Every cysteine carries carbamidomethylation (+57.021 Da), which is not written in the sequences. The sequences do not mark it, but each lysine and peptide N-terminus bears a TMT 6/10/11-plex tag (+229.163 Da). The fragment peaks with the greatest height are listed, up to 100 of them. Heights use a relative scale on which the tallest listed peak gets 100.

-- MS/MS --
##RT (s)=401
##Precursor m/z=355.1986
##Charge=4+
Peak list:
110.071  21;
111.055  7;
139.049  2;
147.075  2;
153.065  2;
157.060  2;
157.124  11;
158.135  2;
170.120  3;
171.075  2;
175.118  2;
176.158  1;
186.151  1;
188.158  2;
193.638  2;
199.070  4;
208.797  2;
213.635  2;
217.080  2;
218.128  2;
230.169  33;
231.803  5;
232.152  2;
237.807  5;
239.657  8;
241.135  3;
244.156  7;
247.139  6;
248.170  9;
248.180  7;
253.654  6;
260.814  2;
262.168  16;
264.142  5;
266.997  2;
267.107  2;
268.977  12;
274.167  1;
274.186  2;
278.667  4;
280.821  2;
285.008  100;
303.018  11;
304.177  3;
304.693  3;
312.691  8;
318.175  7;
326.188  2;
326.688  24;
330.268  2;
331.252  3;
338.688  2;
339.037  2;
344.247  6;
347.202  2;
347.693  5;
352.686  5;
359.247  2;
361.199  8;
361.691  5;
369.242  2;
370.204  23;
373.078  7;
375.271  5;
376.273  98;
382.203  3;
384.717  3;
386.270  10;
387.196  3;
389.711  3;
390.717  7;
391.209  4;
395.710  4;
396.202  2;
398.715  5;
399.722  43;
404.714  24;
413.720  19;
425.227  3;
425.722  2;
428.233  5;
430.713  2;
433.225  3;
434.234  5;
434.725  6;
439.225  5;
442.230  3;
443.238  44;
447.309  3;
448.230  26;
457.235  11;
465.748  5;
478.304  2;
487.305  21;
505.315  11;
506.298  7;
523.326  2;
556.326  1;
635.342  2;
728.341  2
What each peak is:
y1+ +K 376.27
y2+ +E 505.32
y6++ 448.23
b1+ +R 386.27
b1++ 193.64
b2+ +H 523.33
b2++ 262.17
b3++ +E 326.69
b3+++ 218.13
b4++ +S 370.20
b4+++ 247.14
b5++ +S 413.72
b6++ +S 457.24
y1-NH3+ 359.25
y2-H2O+ 487.31
y2-H2O++ 244.16
y6-H2O++ 439.23
b2-NH3+ 506.30
b2-NH3++ 253.65
b3-NH3+ 635.34
b3-NH3++ 318.18
b4-H2O++ 361.20
b4-NH3++ 361.69
b5-H2O++ 404.71
internal-ES-H2O 199.07
internal-ES 217.08
internal-HE 267.11
imm(H) 110.07
whole tag 230.17
Best candidate: RHESSSEK, probability 0.99
Modifications: only the fixed ones
Formula: C53[13C]8H102N16[15N]2O20
Calculated monoisotopic mass: 1416.7727 Da
Error: -5.2 ppm
Bonds covered: 7 of 7
Neutral mass: 1416.765 Da
Stretches of unproven order: none

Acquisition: The proteins had been digested by trypsin. Ions fragmented via HCD.